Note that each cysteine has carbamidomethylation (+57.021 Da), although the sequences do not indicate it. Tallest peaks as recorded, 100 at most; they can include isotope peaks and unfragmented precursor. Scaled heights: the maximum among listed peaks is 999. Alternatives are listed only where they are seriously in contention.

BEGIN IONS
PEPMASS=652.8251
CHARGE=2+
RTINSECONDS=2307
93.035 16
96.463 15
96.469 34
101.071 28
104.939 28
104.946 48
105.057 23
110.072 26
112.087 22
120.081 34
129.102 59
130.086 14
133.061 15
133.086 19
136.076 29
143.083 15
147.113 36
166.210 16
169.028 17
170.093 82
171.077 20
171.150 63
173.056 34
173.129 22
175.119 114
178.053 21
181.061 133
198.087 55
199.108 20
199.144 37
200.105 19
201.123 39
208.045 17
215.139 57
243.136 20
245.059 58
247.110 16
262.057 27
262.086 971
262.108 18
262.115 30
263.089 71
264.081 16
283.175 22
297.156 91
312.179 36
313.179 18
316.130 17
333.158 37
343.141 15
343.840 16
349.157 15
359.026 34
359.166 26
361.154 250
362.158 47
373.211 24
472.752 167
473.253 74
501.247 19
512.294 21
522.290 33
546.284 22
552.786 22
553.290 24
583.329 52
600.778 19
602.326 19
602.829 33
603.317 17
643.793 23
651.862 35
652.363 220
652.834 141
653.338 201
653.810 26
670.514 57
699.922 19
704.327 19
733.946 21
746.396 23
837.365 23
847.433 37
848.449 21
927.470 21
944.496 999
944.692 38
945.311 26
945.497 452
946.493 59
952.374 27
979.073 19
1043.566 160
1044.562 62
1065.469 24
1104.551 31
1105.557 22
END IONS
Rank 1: NM(ox)VPTYATVHR
Confidence: 99%
Mods: oxidation on M2
Elemental formula: C56H89N17O17S
Calculated mass: 1303.6343 Da
Bonds covered: 7 of 10
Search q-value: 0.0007
From protein: Sodium/potassium-transporting ATPase subunit alpha (WBGene00102400, A0A2A6CRG1)
Species: Pristionchus pacificus
Explained peaks: immonium H 110.072, immonium R-17 112.087, immonium Y 136.076, internal TV-28 173.129, y1 175.119, b2-64 198.087, internal PT 199.108, internal TV 201.123, b2-17 245.059, internal M(ox)V 247.110, b2 262.086, b2 M+1 263.089, b3-64 297.156, y2 312.179, a3 333.158, b3-18 343.141, b3 361.154, b3 M+1 362.158, y8^2 472.752, y8^2 M+1 473.253, y4 512.294, y9^2 522.290, y5 583.329, y6 746.396, y8-17 927.470, y8 944.496, y8 M+1 945.497, y8 M+2 946.493, y9 1043.566, y9 M+1 1044.562

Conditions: The study's record names Caenorhabditis briggsae and Pristionchus pacificus. Sample conditions: material: whole animals (gravid adults); genotype: wild type; treatment: IgG control (rabbit IgG); time: adult; extract: immunoprecipitation. Peptides were generated by digestion with trypsin. These are HCD spectra acquired on Q Exactive Plus.